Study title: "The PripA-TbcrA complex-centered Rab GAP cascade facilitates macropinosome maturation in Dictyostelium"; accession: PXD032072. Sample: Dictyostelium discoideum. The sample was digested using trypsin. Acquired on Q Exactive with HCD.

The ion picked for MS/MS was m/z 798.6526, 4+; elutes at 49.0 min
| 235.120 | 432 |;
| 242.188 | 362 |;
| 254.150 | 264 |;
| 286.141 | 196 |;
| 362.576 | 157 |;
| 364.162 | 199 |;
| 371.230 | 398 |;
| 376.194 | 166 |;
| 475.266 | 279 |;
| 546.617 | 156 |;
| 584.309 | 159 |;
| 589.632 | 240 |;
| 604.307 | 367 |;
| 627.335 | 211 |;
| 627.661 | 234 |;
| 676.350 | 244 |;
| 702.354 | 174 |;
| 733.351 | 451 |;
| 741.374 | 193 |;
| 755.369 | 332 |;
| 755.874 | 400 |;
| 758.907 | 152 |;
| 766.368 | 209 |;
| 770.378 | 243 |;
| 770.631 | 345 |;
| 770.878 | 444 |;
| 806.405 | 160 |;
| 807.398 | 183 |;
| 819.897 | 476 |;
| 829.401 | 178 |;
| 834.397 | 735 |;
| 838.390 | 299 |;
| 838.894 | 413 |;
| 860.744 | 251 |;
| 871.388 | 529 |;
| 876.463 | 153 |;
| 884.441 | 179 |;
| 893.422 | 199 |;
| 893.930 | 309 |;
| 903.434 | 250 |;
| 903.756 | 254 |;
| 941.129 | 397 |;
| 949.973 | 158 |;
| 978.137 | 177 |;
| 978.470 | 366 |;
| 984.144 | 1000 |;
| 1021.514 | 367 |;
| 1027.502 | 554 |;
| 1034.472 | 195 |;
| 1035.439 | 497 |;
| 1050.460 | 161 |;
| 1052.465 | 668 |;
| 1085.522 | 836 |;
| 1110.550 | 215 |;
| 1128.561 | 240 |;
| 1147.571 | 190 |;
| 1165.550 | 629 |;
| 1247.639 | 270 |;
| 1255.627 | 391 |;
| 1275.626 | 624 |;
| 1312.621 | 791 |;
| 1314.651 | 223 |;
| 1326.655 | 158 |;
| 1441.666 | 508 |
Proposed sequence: IKELESSRPVETFPHEFLW[Dioxidation]TEEVNSR 0.90
Mass error: +7.6 ppm
Cleavages seen: 14 of 25
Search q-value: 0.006
Matched peaks: 984.144 is y24^3; 1312.621 is y10; 834.397 is y7; 1052.465 is y8; 1165.550 is y9; 1441.666 is y11; 1035.439 is y8-NH3; 733.351 is y6; 770.878 is y25^4 iso2; 235.120 is int. PH; 838.894 is y13^2 iso1; 371.230 is b3; 941.129 is y23^3; 604.307 is y5; 242.188 is b2; 770.631 is y25^4 iso1; 838.390 is y13^2; 475.266 is y4; 903.434 is y22^3; 676.350 is b17^3; 770.378 is y25^4; 627.335 is b16^3; 364.162 is int. PHE; 1034.472 is y8-H2O; 376.194 is y3; 584.309 is b15^3; 758.907 is b13^2